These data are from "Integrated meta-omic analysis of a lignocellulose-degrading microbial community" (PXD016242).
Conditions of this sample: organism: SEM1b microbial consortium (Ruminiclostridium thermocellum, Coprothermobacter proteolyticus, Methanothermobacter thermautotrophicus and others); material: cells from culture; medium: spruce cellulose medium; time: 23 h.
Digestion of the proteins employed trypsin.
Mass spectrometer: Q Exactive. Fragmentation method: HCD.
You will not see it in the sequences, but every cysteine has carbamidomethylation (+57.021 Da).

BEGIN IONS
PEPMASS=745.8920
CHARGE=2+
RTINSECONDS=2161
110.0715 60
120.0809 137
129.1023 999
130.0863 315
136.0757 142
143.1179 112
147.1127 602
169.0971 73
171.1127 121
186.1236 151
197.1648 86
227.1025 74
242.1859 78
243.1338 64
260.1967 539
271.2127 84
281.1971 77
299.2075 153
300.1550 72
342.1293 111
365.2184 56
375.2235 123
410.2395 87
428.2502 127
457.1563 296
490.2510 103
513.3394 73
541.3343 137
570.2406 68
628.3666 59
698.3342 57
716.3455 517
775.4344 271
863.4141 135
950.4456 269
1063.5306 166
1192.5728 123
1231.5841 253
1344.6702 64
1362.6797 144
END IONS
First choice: KGIELSFPEDDLK
Estimated confidence: 0.99
Lower-ranked matches: none found
Calculated monoisotopic mass: 1489.7664 Da
Error: +2.0 ppm
Explained intensity: 95%
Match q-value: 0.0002
Source protein: Beta-glucosidase A (bglA, P26208)
Position in protein: 270-282
Protein's organism: Acetivibrio thermocellus
Neutral mass: 1489.769 Da
Residues the ladder does not order: P8-E9
Assigned peaks: {"120.08": "immonium F", "129.10": "y(1)-H2O", "130.09": "y(1)-NH3", "143.12": "internal GI-CO", "147.11": "y(1)", "169.10": "b(2)-NH3", "171.11": "internal GI", "186.12": "b(2)", "227.10": "internal PE", "242.19": "y(2)-H2O", "243.13": "internal IE", "260.20": "y(2)", "271.21": "a(3)", "281.20": "b(3)-H2O", "299.21": "b(3)", "300.16": "internal GIE", "342.13": "internal PED", "375.22": "y(3)", "410.24": "b(4)-H2O", "428.25": "b(4)", "457.16": "internal PEDD", "490.25": "y(4)", "513.34": "a(5)", "541.33": "b(5)", "570.24": "internal PEDDL", "628.37": "b(6)", "698.33": "y(6)-H2O", "716.35": "y(6)", "775.43": "b(7)", "863.41": "y(7)", "950.45": "y(8)", "1063.53": "y(9)", "1192.57": "y(10)", "1231.58": "b(11)", "1344.67": "b(12)", "1362.68": "y(12)"}